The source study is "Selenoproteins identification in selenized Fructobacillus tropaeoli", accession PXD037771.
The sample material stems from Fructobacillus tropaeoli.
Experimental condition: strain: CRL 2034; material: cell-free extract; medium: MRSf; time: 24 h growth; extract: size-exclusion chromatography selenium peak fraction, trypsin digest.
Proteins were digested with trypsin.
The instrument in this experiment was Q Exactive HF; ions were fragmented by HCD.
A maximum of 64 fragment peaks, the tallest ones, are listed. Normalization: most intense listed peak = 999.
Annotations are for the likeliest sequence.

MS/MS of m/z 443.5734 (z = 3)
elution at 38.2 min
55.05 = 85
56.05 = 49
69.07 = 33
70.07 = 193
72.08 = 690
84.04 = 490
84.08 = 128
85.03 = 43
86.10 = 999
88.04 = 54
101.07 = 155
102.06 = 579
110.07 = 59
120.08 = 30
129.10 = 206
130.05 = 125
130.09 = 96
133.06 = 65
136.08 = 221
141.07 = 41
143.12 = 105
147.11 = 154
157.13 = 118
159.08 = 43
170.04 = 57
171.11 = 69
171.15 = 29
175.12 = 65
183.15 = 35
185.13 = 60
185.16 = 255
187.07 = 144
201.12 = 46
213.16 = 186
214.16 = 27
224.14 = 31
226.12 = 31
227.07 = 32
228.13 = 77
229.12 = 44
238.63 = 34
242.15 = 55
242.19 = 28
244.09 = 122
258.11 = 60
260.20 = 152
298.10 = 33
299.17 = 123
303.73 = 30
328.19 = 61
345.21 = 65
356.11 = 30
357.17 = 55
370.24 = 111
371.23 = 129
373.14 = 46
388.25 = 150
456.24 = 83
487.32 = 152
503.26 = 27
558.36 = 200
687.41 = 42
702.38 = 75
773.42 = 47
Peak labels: 147.11 = y1 +K; 260.20 = y2 +L; 388.25 = y3 +Q; 487.32 = y4 +V; 558.36 = y5 +A; 687.41 = y6 +E; 213.16 = b2 +VL; 328.19 = b3 +D; 456.24 = b4 +Q; 129.10 = y1-18; 130.09 = y1-17; 242.19 = y2-18; 370.24 = y3-18; 371.23 = y3-17; 185.16 = a2; 143.12 = int(AV-28); 159.08 = int(EG-28); 171.11 = int(AV); 187.07 = int(EG); 201.12 = int(LD-28); 214.16 = int(QL-28); 228.13 = int(VQ); 229.12 = int(LD); 242.15 = int(QL); 244.09 = int(DQ); 258.11 = int(QE); 299.17 = int(AVQ); 373.14 = int(DQE); 72.08 = immonium V; 84.04 = immonium E-18; 84.08 = immonium K-17; 86.10 = immonium L/I; 88.04 = immonium D; 101.07 = immonium Q; 102.06 = immonium E
Assignment: VLDQEGEAVQLK, probability 99%
Modified residues: none
Precursor error: +0.0 ppm
Explained intensity: 77%
Bond coverage: 9 of 11
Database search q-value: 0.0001
Protein: DNA-directed RNA polymerase subunit beta (rpoB, A0A3F3HHE0)
Neutral mass: 1327.698 Da
Order not shown by the fragments: V1-L2, E5-G6